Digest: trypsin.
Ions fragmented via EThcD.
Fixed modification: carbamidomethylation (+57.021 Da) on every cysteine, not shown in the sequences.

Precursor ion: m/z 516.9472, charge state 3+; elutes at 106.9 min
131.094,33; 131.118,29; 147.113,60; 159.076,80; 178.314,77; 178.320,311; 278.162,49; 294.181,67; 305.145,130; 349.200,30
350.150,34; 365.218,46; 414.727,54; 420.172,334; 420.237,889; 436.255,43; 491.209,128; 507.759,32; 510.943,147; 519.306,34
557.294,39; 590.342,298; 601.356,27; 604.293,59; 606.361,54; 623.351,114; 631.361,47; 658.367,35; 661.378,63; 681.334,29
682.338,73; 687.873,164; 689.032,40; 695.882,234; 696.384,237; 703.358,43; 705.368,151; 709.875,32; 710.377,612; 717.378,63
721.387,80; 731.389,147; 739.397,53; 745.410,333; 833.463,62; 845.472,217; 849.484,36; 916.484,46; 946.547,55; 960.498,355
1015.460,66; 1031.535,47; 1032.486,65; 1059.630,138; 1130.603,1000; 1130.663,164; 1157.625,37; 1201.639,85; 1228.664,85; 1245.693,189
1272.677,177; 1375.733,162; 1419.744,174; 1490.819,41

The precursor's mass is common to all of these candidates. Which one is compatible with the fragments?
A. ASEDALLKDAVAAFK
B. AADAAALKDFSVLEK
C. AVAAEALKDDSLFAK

ASEDALLKDAVAAFK, listed as A. The b, y, c and z ions that match come to 42 for A, 8 for B and 9 for C.

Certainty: high, 99%
Assigned peaks:
ion	m/z
y1	147.113
y2	294.181
y3	365.218
y4	436.255
y6	606.361
y7	721.387
y8	849.484
y12++	631.361
y13++	695.882
y14++	739.397
z1	131.094
z2	278.162
z3	349.200
z4	420.237
z5	519.306
z6	590.342
z7	705.368
z8	833.463
z9	946.547
z10	1059.630
z11	1130.663
z12	1245.693
z12++	623.351
z13++	687.873
z14++	731.389
b2	159.076
b8++	414.727
b10++	507.759
b11++	557.294
c3	305.145
c4	420.172
c5	491.209
c6	604.293
c7	717.378
c8	845.472
c9	960.498
c10	1031.535
c11	1130.603
c12	1201.639
c13	1272.677
c14	1419.744
c14++	710.377
b7-H2O	682.338
prec-H2O+++	510.943
y13++ 13C	696.384